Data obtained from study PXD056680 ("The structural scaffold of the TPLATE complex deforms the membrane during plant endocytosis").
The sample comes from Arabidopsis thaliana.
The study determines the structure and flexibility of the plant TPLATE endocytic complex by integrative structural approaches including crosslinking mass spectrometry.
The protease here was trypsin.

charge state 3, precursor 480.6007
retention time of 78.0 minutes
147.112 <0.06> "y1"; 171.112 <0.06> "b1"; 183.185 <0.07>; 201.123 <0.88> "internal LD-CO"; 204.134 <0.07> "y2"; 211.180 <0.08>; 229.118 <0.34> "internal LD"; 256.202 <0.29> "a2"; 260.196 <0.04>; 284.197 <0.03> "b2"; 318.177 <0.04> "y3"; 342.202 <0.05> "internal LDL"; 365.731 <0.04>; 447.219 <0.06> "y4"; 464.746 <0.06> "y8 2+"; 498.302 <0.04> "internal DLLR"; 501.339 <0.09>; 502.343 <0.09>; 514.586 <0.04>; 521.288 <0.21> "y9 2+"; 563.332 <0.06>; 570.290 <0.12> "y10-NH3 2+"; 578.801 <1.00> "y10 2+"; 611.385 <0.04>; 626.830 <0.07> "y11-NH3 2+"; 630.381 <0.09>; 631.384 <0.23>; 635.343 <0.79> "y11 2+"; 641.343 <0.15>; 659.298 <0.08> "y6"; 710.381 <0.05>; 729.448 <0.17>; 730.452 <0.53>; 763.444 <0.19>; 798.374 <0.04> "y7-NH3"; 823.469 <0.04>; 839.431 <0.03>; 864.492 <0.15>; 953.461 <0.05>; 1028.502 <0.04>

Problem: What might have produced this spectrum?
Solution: (+57.02)-ILDLLRPDENGK (85%)

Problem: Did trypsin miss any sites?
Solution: It has none.

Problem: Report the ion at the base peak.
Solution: The peak at m/z 578.801 is assigned to y10 2+, which represents the last 10 residues (DLLRPDENGK), charge 2+.

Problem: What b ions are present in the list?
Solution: b1 and b2.

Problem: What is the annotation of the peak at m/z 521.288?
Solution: m/z 521.288 is labelled y9 2+, which refers to the last 9 residues (LLRPDENGK), charge 2+.